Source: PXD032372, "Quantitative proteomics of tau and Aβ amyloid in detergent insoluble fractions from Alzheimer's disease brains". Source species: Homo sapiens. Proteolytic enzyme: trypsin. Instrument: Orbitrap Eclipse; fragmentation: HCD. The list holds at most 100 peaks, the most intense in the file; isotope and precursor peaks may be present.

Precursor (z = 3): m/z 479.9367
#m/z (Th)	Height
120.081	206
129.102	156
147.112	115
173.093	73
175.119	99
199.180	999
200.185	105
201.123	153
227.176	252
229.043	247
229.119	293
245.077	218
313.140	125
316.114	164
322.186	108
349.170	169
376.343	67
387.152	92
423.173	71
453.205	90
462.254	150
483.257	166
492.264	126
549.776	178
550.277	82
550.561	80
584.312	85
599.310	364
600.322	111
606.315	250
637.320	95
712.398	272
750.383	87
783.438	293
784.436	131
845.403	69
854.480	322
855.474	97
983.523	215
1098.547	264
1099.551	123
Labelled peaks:
147.112 y1
349.170 y3
462.254 y4
599.310 y5
712.398 y6
783.438 y7
854.480 y8
983.523 y9
492.264 y9^2+
1098.547 y10
549.776 y10^2+
606.315 y11^2+
227.176 b2
129.102 y1-H2O
483.257 y9-H2O^2+
199.180 a2
201.123 internal LS
229.119 internal LD
245.077 internal DE
316.114 internal DEA
322.186 internal ALH
387.152 internal DEAA
200.185 a2 M+1
550.277 y10^2+ M+1
784.436 y7 M+1
1099.551 y10 M+1
Rank 1: IILDEAALHLSDK
Estimated confidence: very high
Modifications: none | Elemental formula: C64H108N16O21 | Theoretical neutral mass: 1436.7875 Da | Precursor error: +0.5 ppm | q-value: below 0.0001 | Order not shown by the fragments: S11-D12